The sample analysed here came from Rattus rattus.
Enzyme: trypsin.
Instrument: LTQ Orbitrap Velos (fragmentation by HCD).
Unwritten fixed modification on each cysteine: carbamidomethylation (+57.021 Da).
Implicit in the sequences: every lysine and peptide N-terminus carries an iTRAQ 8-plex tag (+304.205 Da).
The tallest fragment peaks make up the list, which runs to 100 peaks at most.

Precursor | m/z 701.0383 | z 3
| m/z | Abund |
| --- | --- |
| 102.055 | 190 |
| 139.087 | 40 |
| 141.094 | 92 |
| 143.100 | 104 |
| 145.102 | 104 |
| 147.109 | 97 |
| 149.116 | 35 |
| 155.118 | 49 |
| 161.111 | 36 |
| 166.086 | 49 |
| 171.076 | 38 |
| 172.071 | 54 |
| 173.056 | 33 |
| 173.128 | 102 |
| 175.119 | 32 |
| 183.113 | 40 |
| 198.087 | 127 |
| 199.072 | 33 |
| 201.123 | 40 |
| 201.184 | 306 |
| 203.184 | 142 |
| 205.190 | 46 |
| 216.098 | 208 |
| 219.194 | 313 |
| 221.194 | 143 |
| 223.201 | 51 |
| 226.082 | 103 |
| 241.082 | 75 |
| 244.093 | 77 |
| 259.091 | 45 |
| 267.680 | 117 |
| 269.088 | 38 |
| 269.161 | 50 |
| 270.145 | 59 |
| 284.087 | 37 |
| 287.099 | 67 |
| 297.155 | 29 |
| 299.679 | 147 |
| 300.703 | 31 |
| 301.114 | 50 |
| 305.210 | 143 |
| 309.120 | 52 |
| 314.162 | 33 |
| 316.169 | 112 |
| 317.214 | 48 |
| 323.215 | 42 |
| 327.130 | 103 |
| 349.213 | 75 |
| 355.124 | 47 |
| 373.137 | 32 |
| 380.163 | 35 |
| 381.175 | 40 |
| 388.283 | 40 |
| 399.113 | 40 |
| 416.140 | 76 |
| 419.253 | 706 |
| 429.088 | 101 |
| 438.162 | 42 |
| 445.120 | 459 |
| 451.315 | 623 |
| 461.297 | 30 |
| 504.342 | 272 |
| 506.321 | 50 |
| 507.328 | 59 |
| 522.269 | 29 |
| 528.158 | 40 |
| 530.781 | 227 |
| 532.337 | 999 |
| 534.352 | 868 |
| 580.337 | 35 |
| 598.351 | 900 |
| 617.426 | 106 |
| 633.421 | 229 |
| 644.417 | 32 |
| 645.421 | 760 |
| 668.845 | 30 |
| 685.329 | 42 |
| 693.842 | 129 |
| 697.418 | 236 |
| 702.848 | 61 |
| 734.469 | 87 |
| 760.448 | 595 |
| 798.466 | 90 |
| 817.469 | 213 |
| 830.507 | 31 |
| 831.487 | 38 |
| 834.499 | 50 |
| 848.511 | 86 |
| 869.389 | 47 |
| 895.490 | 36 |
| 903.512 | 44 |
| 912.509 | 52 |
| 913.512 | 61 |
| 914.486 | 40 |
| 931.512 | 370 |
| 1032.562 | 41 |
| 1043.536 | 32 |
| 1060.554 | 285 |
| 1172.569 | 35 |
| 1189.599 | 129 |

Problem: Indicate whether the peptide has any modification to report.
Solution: Yes, the peptide carries oxidation on M12.

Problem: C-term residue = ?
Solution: Lysine, K.

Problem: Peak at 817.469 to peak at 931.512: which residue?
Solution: It works out to 114.043, which fits asparagine (N) (residue mass 114.043).

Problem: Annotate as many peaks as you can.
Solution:
m/z 102.055: imm E
m/z 172.071: internal GN
m/z 173.056: internal DG
m/z 173.128: internal TV-CO
m/z 183.113: internal TV-H2O
m/z 198.087: internal NT-H2O
m/z 201.123: internal TV
m/z 216.098: internal NT
m/z 226.082: internal NE-H2O
m/z 241.082: internal EE-H2O
m/z 244.093: internal NE
m/z 259.091: internal EE
m/z 267.680: y2-CH4SO(2+)
m/z 287.099: internal DGN
m/z 299.679: y2(2+)
m/z 301.114: internal GNE
m/z 305.210: intact tag
m/z 317.214: y3-CH4SO(2+)
m/z 349.213: y3(2+)
m/z 355.124: internal NEE-H2O
m/z 373.137: internal NEE
m/z 416.140: internal DGNE
m/z 419.253: b1
m/z 451.315: y1
m/z 504.342: a2
m/z 532.337: b2
m/z 534.352: y2-CH4SO
m/z 580.337: y2-H2O
m/z 598.351: y2
m/z 617.426: a3
m/z 633.421: y3-CH4SO
m/z 645.421: b3
m/z 697.418: y3
m/z 734.469: y4-CH4SO
m/z 760.448: b4
m/z 798.466: y4
m/z 817.469: b5
m/z 848.511: y5-CH4SO
m/z 895.490: y5-NH3
m/z 903.512: a6
m/z 912.509: y5
m/z 914.486: b6-NH3
m/z 931.512: b6
m/z 1032.562: a7
m/z 1043.536: b7-NH3
m/z 1060.554: b7
m/z 1172.569: b8-NH3
m/z 1189.599: b8

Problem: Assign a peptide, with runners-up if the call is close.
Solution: NLIDGNEENTVM[Oxidation]K - confident, 99%

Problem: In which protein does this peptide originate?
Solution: Proliferation-associated SNF2-like protein (Hells, M0R5Q8, Rattus norvegicus), residues 114 to 126.

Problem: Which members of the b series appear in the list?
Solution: b1, b2, b3, b4, b5, b6, b7 and b8.

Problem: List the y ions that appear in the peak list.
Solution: y1, y2, y3, y4 and y5.